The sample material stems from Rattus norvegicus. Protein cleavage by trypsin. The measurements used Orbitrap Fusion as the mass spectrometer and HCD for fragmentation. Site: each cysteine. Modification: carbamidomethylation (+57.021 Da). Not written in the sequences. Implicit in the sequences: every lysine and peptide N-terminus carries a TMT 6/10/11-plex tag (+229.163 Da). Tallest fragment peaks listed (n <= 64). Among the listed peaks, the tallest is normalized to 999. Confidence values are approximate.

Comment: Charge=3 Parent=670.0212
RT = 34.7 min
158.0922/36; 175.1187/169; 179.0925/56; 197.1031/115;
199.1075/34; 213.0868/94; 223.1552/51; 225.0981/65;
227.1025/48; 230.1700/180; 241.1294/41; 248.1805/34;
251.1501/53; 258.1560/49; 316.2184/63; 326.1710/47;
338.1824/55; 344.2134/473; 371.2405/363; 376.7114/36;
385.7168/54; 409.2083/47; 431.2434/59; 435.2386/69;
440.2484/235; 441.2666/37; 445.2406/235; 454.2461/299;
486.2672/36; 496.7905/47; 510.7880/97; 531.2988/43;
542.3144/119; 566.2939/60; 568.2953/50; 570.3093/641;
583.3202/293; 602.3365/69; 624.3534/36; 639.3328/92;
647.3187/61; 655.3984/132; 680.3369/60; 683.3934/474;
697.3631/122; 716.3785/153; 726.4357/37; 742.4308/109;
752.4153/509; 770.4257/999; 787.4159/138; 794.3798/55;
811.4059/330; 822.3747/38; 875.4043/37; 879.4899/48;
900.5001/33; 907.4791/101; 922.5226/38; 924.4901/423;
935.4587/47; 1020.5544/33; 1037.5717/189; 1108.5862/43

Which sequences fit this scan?
1. NPEISHLLNNPDIM[Oxidation]R	99%

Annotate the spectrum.
m/z 158.0922: y1-17
m/z 175.1187: y1
m/z 197.1031: int(SH-28)
m/z 199.1075: int(PE-28)
m/z 213.0868: int(PD)
m/z 223.1552: int(HL-28)
m/z 225.0981: int(SH)
m/z 227.1025: int(PE)
m/z 230.1700: tag ion
m/z 251.1501: int(HL)
m/z 258.1560: y2-64
m/z 316.2184: a1
m/z 326.1710: int(PDI)
m/z 338.1824: int(ISH)
m/z 344.2134: b1
m/z 371.2405: y3-64
m/z 435.2386: y3
m/z 441.2666: b2
m/z 445.2406: b6-18^2+
m/z 454.2461: b6^2+
m/z 486.2672: y4-64
m/z 510.7880: b7^2+
m/z 542.3144: a3
m/z 570.3093: b3
m/z 583.3202: y5-64
m/z 624.3534: b9^2+
m/z 647.3187: y5
m/z 655.3984: a4
m/z 683.3934: b4
m/z 697.3631: y6-64
m/z 742.4308: a5
m/z 752.4153: b5-18
m/z 770.4257: b5
m/z 787.4159: b12^2+
m/z 811.4059: y7-64
m/z 875.4043: y7
m/z 879.4899: a6
m/z 907.4791: b6
m/z 924.4901: y8-64
m/z 1037.5717: y9-64

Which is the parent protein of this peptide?
Ubiquilin 2 (Ubqln2, D4AA63), residues 230 to 244.